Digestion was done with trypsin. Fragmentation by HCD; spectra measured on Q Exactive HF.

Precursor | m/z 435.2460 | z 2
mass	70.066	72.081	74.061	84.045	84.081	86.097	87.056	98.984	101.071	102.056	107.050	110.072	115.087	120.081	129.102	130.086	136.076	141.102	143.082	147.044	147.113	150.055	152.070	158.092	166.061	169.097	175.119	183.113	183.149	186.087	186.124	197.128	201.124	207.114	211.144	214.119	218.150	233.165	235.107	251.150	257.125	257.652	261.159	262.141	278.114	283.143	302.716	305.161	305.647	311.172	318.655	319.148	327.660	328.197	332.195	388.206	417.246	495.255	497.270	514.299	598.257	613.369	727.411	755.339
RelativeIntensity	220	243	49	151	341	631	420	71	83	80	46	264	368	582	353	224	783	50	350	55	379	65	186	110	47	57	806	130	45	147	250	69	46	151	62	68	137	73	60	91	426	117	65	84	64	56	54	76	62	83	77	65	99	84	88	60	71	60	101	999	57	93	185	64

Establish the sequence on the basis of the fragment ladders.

With a charge of 2+, the precursor at m/z 435.2460 amounts to 868.477 Da as a neutral molecule.

The y ladder begins at 19.018 (water plus a proton) and is read from the C-terminus:
y1 175.119: +156.101 = R
y3 417.246: +242.127 = a gap that may be E + L/I, or K + N (this step gives no order)
y4 514.299: +97.053 = P
y5 613.369: +99.070 = V
y6 727.411: +114.042 = N
Step from the final y ion to the whole peptide (MH+): 142.07 = a mass that would fit A + A

We read the b series from the N-terminus, starting from a proton (1.007):
b2 143.082: +142.075 = a mass that would fit A + A
b3 257.125: +114.043 = N

From these steps alone: {142.075}NVP{242.127}R.

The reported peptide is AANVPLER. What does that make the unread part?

The gap of 142.075 is AA, calculated 142.074.
The gap of 242.127 is LE, calculated 242.127.
Peptide mass: 868.477 Da (calculated).

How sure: 99%
Fragment assignments: 175.119 is y1 | 417.246 is y3 | 514.299 is y4 | 257.652 is y4++ | 613.369 is y5 | 727.411 is y6 | 143.082 is b2 | 257.125 is b3 | 158.092 is y1-NH3 | 497.270 is y4-NH3 | 115.087 is a2 | 183.149 is PL-CO internal | 186.087 is AN internal | 186.124 is NV-CO internal | 197.128 is VP internal | 211.144 is PL internal | 214.119 is NV internal | 311.172 is NVP internal | 70.066 is immonium P | 72.081 is immonium V | 84.045 is immonium E-H2O | 86.097 is immonium L/I | 87.056 is immonium N | 102.056 is immonium E